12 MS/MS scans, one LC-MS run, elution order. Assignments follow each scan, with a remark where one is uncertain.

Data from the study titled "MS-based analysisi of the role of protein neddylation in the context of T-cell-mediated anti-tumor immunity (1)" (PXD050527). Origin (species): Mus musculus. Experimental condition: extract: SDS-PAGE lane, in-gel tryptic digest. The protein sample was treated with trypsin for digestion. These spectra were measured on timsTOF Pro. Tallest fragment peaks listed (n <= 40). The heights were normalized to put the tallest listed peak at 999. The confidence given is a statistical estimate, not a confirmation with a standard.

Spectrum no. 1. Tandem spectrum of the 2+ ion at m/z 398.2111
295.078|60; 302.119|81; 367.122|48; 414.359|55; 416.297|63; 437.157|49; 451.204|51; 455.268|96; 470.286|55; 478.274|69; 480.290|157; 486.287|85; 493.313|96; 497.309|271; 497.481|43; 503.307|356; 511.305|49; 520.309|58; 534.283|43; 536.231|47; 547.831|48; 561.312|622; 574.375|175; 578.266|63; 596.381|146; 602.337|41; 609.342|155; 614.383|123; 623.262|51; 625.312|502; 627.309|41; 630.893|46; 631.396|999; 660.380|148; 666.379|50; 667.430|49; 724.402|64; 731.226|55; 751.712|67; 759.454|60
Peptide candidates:
  AVM[+15.9949]M[+15.9949]AIK [0.90]
PTMs: oxidation on M3 and oxidation on M4; Mass error: +5.8 ppm; Observed mass: 794.408 Da
Annotation: 478.274 y(4); 536.231 b(5); 625.312 y(5)

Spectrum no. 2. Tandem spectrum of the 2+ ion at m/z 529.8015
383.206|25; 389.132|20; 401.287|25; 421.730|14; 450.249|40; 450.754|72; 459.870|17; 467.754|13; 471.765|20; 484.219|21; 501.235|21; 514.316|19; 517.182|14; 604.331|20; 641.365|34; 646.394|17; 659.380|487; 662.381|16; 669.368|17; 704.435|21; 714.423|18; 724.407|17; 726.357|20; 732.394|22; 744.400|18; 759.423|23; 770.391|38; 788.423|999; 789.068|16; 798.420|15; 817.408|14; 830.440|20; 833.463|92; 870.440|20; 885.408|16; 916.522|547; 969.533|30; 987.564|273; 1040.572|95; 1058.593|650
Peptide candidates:
  AAKEEELLR [0.98]
PTMs: none; Mass error: +11.0 ppm; Observed mass: 1057.588 Da
Annotation: 401.287 y(3); 450.249 y(7)-NH3++; 641.365 y(5)-H2O; 659.380 y(5); 788.423 y(6); 916.522 y(7); 987.564 y(8); 1058.593 parent

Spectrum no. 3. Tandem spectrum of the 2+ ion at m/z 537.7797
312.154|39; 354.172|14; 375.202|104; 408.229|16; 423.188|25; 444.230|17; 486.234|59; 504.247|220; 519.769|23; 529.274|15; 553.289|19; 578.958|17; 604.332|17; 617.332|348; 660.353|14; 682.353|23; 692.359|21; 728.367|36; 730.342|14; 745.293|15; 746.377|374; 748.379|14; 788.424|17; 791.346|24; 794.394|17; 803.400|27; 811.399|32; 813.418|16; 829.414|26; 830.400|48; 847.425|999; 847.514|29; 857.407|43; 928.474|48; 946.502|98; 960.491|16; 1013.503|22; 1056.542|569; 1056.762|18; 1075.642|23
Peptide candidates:
  QVTELEAER [0.99]
PTMs: none; Mass error: +8.9 ppm; Observed mass: 1073.545 Da
Annotation: 375.202 y(3); 486.234 y(4)-H2O; 504.247 y(4); 617.332 y(5); 682.353 b(6)-H2O; 728.367 y(6)-H2O; 746.377 y(6); 829.414 y(7)-H2O; 830.400 y(7)-NH3; 847.425 y(7); 946.502 y(8)

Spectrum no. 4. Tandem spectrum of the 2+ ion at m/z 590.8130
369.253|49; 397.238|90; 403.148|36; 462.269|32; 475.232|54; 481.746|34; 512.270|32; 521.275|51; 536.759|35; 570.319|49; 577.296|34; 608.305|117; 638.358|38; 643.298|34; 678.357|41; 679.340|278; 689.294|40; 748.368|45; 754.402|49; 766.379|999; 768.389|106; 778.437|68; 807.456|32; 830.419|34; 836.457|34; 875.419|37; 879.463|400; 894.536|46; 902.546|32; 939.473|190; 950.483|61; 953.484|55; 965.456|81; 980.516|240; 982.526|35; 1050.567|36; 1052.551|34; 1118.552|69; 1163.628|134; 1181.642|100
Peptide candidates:
  SLTISASGSTTR [0.99]
PTMs: none; Mass error: +1.6 ppm; Observed mass: 1179.611 Da
Annotation: 481.746 y(10)-H2O++; 521.275 y(5); 608.305 y(6); 679.340 y(7); 748.368 y(8)-H2O; 766.379 y(8); 879.463 y(9); 980.516 y(10)

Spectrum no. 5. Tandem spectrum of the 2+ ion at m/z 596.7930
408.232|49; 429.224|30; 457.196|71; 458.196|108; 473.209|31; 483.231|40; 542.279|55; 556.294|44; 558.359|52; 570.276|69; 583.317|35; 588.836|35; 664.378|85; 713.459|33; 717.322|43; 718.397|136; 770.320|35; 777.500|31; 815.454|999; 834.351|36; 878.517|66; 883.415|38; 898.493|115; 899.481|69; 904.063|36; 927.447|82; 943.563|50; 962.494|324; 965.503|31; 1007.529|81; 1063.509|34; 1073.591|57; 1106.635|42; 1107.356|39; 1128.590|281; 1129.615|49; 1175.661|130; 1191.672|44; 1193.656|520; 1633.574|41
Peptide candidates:
  TEM[+15.9949]PC[+57.0215]QALVK [0.90]
PTMs: oxidation on M3 and carbamidomethylation on C5; Mass error: +7.3 ppm; Observed mass: 1191.571 Da
Annotation: 408.232 y(7)++; 558.359 y(5); 570.276 internal-PC[+57.0215]QAL; 718.397 y(6); 770.320 b(7)-CH4SO; 815.454 y(7); 898.493 y(8)-CH4SO; 962.494 y(8)

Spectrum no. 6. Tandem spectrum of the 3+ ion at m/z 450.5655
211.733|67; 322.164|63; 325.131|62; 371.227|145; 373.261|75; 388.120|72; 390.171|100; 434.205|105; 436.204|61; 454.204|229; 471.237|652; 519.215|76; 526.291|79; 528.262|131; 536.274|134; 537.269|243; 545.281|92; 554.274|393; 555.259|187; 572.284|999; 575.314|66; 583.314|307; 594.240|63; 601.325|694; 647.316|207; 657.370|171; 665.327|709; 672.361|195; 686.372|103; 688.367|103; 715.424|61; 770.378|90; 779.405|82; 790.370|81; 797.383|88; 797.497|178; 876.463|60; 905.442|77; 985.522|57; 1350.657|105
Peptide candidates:
  QRADTLEM[+15.9949]ELK [0.90]
PTMs: oxidation on M8; Mass error: +6.7 ppm; Observed mass: 1348.675 Da
Annotation: 371.227 y(3)-H2O; 390.171 internal-LEM[+15.9949]; 454.204 b(4)-NH3; 471.237 b(4); 519.215 internal-LEM[+15.9949]E; 536.274 y(4); 554.274 b(5)-H2O; 555.259 b(5)-NH3; 572.284 b(5); 647.316 y(5)-H2O; 665.327 y(5); 797.383 b(7)-NH3

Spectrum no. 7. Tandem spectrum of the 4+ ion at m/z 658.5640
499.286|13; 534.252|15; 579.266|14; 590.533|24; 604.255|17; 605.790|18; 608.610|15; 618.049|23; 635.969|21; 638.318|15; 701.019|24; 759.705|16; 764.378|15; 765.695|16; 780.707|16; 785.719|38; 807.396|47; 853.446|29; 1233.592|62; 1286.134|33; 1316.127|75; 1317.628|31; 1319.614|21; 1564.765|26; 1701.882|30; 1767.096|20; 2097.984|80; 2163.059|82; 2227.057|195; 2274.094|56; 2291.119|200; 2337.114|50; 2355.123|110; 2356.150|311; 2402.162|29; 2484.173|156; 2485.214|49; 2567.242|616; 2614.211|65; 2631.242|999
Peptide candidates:
  FEKEQRPM[+15.9949]EELSEEDRFM[+15.9949]LR [0.60]
  another sequence or form [0.40]
Observed mass: 2630.227 Da
Annotation: 534.252 b(4); 785.719 y(18)+++; 853.446 y(6); 1233.592 y(19)-H2O++; 1316.127 parent++; 2097.984 y(16); 2227.057 y(17); 2291.119 y(18)-CH4SO; 2337.114 y(18)-H2O; 2355.123 y(18); 2484.173 y(19); 2631.242 parent

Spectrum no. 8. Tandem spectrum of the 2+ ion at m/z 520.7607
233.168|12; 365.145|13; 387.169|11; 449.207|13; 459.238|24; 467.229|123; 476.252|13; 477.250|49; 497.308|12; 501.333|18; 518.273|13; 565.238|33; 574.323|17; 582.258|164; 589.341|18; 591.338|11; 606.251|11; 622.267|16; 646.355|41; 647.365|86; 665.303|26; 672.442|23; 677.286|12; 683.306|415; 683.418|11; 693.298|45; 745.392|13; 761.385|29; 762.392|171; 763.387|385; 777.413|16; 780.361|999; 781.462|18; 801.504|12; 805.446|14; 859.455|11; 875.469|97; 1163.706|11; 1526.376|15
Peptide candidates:
  FLPTDYER [0.95]
PTMs: none; Mass error: +9.0 ppm; Observed mass: 1039.507 Da
Annotation: 233.168 a(2); 449.207 y(3)-H2O; 467.229 y(3); 582.258 y(4); 683.306 y(5); 780.361 y(6)

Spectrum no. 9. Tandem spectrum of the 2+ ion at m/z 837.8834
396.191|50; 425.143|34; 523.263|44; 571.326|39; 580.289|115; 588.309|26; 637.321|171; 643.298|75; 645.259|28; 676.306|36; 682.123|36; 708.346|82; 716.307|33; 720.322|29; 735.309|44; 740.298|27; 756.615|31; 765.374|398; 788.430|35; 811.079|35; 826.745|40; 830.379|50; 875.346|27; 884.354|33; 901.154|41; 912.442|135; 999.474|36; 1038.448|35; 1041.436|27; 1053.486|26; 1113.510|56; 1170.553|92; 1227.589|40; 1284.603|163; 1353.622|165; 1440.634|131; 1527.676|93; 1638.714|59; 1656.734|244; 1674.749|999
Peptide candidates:
  FQEPSSQYSLADM[+15.9949]R [0.90]
PTMs: oxidation on M13; Mass error: +10.0 ppm; Observed mass: 1673.752 Da
Annotation: 676.306 b(6); 708.346 y(6); 999.474 y(8); 1353.622 b(12)

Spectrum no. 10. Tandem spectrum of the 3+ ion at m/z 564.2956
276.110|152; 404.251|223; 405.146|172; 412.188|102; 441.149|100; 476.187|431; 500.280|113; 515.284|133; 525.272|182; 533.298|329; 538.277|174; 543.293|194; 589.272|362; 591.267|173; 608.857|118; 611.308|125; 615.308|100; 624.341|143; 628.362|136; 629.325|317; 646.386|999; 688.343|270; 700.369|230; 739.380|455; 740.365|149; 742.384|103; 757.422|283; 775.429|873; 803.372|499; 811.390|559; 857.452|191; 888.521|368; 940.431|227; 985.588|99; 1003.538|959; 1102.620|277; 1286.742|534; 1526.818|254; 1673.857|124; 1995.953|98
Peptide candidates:
  M[+15.9949]QEALVDLELEKEK [0.99]
PTMs: oxidation on M1; Mass error: +9.1 ppm; Observed mass: 1689.865 Da
Annotation: 276.110 b(2); 404.251 y(3); 405.146 b(3); 412.188 b(4)-CH4SO; 476.187 b(4); 500.280 internal-ELEK; 515.284 y(4)-H2O; 525.272 b(5)-CH4SO; 533.298 y(4); 543.293 y(9)-NH3++; 589.272 b(5); 624.341 b(6)-CH4SO; 628.362 y(5)-H2O; 646.386 y(5); 688.343 b(6); 757.422 y(6)-H2O; 775.429 y(6); 803.372 b(7); 888.521 y(7); 1003.538 y(8); 1102.620 y(9); 1286.742 y(11); 1526.818 y(13)-NH3

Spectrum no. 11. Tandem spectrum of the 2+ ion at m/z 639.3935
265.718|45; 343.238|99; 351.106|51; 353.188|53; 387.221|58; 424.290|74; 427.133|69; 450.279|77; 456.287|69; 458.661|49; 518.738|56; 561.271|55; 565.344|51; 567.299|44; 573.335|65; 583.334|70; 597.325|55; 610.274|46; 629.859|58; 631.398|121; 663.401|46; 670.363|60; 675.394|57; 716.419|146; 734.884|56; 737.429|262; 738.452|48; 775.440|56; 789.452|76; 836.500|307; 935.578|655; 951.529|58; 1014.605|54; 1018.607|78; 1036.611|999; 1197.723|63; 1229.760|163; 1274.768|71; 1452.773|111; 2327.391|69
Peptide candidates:
  LKTVVTSVFGVK [0.90]
PTMs: none; Mass error: -2.4 ppm; Observed mass: 1276.772 Da
Annotation: 343.238 b(3); 450.279 y(4); 737.429 y(7); 836.500 y(8); 935.578 y(9); 1014.605 b(10)-H2O; 1018.607 y(10)-H2O; 1036.611 y(10)

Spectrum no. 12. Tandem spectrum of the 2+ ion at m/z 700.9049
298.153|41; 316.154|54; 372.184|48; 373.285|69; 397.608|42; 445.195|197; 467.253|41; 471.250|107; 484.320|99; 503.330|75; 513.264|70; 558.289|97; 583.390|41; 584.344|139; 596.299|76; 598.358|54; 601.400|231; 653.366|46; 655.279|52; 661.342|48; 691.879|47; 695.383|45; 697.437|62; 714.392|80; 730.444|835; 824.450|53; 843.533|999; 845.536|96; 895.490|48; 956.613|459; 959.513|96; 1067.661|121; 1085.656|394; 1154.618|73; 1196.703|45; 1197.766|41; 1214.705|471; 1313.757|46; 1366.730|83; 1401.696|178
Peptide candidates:
  SVEELLEVELLK [0.99]
PTMs: none; Mass error: +10.2 ppm; Observed mass: 1399.795 Da
Annotation: 316.154 b(3); 373.285 y(3); 445.195 b(4); 471.250 internal-VEEL; 484.320 y(4)-H2O; 558.289 b(5); 583.390 y(5)-H2O; 601.400 y(5); 653.366 b(6)-H2O; 730.444 y(6); 843.533 y(7); 956.613 y(8); 1085.656 y(9); 1196.703 y(10)-H2O; 1214.705 y(10); 1313.757 y(11)